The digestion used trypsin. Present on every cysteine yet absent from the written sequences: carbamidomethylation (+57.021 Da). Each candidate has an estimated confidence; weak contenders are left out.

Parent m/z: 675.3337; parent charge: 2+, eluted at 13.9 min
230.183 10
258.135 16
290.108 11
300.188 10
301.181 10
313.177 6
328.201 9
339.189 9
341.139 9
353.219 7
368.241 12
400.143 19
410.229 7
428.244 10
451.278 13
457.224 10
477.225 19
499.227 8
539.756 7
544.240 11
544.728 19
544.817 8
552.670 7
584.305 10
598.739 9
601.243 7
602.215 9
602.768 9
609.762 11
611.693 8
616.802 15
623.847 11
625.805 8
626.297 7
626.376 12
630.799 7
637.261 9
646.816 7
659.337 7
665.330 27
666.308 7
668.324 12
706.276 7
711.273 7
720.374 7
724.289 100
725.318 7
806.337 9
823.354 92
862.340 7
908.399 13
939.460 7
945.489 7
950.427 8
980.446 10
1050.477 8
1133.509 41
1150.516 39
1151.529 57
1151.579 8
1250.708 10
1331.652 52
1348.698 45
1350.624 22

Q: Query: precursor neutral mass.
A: Subtract 1.00728 from the m/z and multiply the result by 2: 1348.653 Da.

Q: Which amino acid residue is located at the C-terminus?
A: It is lysine (K).

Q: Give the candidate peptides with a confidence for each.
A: VVTGGIVSCQDSK (0.99)

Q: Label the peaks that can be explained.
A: b3 (300.188); y4 (477.225); y12-18^2+ (616.802); y12^2+ (625.805); b7 (626.376); y5 (637.261); y6-18 (706.276); y6 (724.289); y7-17 (806.337); y7 (823.354); y10 (1050.477); y11-18 (1133.509); y11 (1151.529)